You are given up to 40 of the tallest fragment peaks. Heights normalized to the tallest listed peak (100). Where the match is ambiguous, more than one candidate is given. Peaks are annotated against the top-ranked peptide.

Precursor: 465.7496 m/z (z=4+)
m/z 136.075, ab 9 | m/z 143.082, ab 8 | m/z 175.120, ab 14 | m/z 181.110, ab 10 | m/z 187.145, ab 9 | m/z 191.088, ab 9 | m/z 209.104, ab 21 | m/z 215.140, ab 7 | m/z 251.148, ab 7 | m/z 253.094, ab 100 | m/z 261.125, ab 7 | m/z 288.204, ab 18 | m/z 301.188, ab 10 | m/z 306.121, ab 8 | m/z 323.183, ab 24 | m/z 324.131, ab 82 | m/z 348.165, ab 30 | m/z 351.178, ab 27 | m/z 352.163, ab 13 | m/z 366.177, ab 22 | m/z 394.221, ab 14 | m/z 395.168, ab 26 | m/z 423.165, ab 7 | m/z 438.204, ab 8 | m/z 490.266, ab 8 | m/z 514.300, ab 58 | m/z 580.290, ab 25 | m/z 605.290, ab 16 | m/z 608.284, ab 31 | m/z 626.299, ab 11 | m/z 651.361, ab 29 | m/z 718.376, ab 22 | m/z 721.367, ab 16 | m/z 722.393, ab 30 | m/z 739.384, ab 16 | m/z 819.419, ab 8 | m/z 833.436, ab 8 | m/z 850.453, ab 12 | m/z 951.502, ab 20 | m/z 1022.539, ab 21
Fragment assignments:
175.120	y1
288.204	y2
514.300	y4
651.361	y5
722.393	y6
850.453	y7
951.502	y8
1022.539	y9
366.177	b3
626.299	b5
739.384	b6
833.436	y7-NH3
348.165	b3-H2O
608.284	b5-H2O
721.367	b6-H2O
181.110	int(AH-CO)
209.104	int(AH)
261.125	int(PY)
136.075	Y immonium
Leading candidate: EVHPYLVATQAHPELR
Estimated confidence: 99%
Modified residues: none
Error: +0.2 ppm
Intensity explained: 47%
Backbone bonds with an ion: 11 of 15
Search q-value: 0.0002
Neutral mass: 1858.969 Da
Residues the ladder does not order: E1-H3, P4-Y5, P13-E14

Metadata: Sampled organism(s): Streptomyces rimosus subsp. rimosus. Conditions of this sample: material: cells. The protease here was trypsin. Acquisition was done on Q Exactive HF. Note that fragments of known charge are reported as if singly charged.